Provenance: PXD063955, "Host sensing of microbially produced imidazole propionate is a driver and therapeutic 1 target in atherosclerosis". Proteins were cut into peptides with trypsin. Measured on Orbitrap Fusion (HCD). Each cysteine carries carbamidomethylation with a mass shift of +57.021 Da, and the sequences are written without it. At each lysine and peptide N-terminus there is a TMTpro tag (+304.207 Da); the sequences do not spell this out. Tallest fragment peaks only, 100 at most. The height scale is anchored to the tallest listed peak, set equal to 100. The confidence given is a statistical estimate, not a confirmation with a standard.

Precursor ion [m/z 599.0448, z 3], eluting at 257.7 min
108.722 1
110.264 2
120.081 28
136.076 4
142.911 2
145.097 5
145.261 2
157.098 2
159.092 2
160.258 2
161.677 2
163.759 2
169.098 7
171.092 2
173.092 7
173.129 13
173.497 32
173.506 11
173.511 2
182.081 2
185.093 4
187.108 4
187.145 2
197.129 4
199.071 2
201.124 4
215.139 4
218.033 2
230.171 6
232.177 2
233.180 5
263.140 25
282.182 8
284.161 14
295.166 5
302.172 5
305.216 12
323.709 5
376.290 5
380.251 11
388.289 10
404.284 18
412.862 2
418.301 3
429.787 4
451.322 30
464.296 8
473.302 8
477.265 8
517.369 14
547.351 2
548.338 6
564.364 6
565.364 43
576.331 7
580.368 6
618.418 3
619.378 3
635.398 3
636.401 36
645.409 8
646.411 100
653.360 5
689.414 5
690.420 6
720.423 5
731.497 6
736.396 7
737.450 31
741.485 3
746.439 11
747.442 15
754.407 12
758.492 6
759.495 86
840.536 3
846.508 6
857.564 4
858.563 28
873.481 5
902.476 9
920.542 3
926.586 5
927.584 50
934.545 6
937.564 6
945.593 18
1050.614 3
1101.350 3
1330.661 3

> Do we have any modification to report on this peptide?
The answer is no.

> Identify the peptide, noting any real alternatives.
VLELVSITANK (0.99)

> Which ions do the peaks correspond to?
451.322 -> y1, 565.364 -> y2, 636.401 -> y3, 737.450 -> y4, 937.564 -> y6, 404.284 -> b1, 517.369 -> b2, 646.411 -> b3, 759.495 -> b4, 858.563 -> b5, 945.593 -> b6, 547.351 -> y2-H2O, 548.338 -> y2-NH3, 619.378 -> y3-NH3, 720.423 -> y4-NH3, 920.542 -> y6-NH3, 741.485 -> b4-H2O, 927.584 -> b6-H2O, 376.290 -> a1, 618.418 -> a3, 731.497 -> a4, 145.097 -> int. TA-CO, 169.098 -> int. VS-H2O, 173.092 -> int. TA, 173.129 -> int. SI-CO, 187.108 -> int. VS, 187.145 -> int. IT-CO, 197.129 -> int. IT-H2O, 201.124 -> int. SI, 215.139 -> int. IT, 284.161 -> int. SIT-H2O, 302.172 -> int. SIT, 305.216 -> tag ion

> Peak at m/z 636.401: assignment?
At m/z 636.401 the ion is y3, which denotes the last 3 residues (ANK), charge 1+.

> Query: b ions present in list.
b1, b2, b3, b4, b5 and b6.

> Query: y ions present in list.
y1, y2, y3, y4 and y6.